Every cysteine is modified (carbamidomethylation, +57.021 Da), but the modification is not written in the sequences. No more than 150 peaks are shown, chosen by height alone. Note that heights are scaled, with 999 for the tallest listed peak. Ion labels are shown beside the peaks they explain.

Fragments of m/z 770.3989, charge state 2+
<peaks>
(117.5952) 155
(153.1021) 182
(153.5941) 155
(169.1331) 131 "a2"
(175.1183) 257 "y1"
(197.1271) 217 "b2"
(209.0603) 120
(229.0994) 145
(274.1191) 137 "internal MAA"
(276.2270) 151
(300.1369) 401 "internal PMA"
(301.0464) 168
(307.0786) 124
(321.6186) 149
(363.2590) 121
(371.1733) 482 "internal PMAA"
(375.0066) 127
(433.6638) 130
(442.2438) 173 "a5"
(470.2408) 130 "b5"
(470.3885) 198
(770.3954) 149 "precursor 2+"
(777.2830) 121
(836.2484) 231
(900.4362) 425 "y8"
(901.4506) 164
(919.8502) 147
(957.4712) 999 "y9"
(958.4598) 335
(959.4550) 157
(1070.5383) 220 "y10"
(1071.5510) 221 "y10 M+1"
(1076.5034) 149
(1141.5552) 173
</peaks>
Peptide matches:
  VPMAAIGPQTEQAAR, probability 90%
Modifications: none; Chemical formula: C65H110N20O21S; Mass error: -2.8 ppm; Share of listed intensity explained: 54%; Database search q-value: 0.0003; Taxon: Nitrospira moscoviensis; Observed mass: 1538.783 Da

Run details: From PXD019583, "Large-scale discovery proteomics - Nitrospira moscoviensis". The analysed material came from Nitrospira moscoviensis. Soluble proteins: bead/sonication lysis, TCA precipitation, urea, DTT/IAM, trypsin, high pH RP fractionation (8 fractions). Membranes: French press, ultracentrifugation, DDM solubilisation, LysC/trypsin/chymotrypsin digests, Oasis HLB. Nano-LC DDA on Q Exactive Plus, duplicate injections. Digestion of the proteins employed trypsin.